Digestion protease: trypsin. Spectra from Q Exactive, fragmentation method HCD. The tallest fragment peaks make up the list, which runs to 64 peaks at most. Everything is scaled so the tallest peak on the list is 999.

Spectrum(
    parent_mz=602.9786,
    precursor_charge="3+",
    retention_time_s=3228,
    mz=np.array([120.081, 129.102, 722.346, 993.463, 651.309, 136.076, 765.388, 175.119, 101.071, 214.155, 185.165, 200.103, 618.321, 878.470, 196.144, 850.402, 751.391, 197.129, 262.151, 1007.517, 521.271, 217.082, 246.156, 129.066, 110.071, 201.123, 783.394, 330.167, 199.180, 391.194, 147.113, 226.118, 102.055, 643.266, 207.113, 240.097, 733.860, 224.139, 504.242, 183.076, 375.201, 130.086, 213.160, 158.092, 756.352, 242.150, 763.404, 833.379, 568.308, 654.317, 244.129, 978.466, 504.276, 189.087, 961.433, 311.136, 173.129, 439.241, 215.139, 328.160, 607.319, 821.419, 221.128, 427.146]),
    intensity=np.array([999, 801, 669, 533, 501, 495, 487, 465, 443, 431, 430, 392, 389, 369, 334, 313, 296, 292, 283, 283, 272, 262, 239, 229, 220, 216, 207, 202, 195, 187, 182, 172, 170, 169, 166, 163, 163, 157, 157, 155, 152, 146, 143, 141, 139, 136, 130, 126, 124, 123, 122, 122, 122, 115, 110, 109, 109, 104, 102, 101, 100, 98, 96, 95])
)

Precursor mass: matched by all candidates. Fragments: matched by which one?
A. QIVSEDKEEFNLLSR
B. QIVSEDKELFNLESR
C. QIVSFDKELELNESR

B, peptide QIVSEDKELFNLESR. Matching the b and y ions to the spectrum gives 8 for A, 12 for B and 7 for C.

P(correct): 99%
Peaks accounted for: 175.119 y1, 262.151 y2, 391.194 y3, 504.276 y4, 618.321 y5, 765.388 y6, 878.470 y7, 1007.517 y8, 568.308 y9++, 733.860 y12++, 783.394 y13++, 242.150 b2, 158.092 y1-NH3, 244.129 y4-NH3++, 224.139 b2-H2O, 101.071 a1, 214.155 a2, 330.167 int(LES), 375.201 int(LFN), 504.242 int(ELFN), 102.055 imm(E), 120.081 imm(F)